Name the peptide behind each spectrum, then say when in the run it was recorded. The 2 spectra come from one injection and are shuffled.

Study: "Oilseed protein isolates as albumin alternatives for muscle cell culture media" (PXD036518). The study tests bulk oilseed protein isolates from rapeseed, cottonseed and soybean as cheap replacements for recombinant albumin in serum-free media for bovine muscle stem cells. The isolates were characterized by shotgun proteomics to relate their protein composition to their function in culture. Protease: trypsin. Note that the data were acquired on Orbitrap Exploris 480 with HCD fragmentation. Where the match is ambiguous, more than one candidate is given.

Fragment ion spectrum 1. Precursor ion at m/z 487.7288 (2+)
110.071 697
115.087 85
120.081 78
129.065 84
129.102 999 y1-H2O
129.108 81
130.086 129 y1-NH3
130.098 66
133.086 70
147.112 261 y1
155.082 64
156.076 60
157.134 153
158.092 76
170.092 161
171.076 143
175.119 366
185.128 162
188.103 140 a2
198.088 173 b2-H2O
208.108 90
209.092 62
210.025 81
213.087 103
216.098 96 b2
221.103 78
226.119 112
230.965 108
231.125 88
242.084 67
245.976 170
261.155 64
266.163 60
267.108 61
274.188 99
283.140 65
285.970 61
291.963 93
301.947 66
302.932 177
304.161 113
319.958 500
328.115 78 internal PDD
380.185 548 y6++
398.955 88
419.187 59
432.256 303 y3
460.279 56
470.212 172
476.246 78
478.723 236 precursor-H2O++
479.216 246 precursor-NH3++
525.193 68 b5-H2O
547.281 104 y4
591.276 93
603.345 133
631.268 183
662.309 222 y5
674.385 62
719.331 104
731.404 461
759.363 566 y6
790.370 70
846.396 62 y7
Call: QSPDDERK
Match confidence: very high, 99%
Eluted at 29.7 min

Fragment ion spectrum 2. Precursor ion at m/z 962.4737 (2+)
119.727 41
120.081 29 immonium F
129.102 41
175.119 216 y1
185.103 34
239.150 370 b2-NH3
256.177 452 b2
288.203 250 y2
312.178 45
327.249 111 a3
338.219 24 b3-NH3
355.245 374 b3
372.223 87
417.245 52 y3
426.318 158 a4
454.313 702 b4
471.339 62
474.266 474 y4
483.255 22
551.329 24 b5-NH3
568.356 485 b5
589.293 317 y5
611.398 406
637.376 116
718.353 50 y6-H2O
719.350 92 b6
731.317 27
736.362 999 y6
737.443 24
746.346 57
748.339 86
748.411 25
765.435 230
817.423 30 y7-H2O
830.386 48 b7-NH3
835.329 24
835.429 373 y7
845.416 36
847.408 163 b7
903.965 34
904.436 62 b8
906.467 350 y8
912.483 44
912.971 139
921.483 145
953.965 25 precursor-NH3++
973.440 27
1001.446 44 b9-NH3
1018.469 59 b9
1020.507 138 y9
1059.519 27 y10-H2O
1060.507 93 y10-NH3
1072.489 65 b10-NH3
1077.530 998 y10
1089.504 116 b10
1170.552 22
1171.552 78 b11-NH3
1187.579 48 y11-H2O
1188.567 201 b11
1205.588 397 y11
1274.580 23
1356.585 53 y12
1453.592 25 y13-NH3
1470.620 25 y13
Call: VRVVNC[Trioxidation]QGNAVFDGELR
Match confidence: high, 90%
Eluted at 46.9 min